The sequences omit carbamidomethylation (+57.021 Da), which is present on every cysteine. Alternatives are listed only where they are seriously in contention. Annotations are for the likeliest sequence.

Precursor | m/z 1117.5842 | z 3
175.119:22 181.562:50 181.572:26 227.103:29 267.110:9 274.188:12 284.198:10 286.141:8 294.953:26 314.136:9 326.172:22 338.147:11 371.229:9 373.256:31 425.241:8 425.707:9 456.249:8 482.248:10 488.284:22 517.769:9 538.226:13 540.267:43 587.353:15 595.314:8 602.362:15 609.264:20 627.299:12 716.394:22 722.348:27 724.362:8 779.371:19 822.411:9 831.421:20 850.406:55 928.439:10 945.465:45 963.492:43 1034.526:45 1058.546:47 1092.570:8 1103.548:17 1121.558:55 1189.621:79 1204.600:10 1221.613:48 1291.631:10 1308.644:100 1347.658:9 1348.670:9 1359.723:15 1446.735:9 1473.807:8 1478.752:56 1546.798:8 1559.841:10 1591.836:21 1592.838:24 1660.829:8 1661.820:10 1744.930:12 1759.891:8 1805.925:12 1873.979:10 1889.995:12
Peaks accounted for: 175.119: y(1), 227.103: int. PE, 267.110: b(2), 274.188: y(2), 284.198: int. LK[Acetyl], 314.136: int. SPE, 326.172: int. PEV, 338.147: b(3), 371.229: int. LK[Acetyl]S, 373.256: y(3), 425.241: int. PEVV, 425.707: b(9)²⁺, 482.248: b(10)²⁺, 488.284: y(4), 517.769: b(11)²⁺, 538.226: b(5), 540.267: int. PEVVD, 587.353: y(5), 609.264: b(6), 716.394: y(6), 722.348: b(7), 779.371: b(8), 822.411: a(9), 831.421: y(7), 850.406: b(9), 928.439: y(8)-NH3, 945.465: y(8), 963.492: b(10), 1034.526: b(11), 1058.546: y(9), 1103.548: b(12)-H2O, 1121.558: b(12), 1221.613: y(10), 1308.644: y(11), 1347.658: b(14), 1348.670: b(14) isotope, 1446.735: b(15), 1478.752: y(12), 1591.836: y(13), 1592.838: y(13) isotope, 1660.829: b(17), 1661.820: b(17) isotope, 1759.891: b(18), 1805.925: y(15)
Best candidate: HEAAEALGAIASPEVVDVLK[Acetyl]SYLNDEVDVVR
Confidence: high
Calculated mass: 3349.7042 Da
Cleavages seen: 27 of 30
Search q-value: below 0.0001
Residues the ladder does not order: H1-E2, A4-E5, P13-E14

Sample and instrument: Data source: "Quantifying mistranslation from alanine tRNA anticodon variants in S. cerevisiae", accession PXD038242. Sample organism: Saccharomyces cerevisiae. The protein sample was treated with trypsin for digestion. Fragmentation by HCD; spectra measured on Orbitrap Eclipse.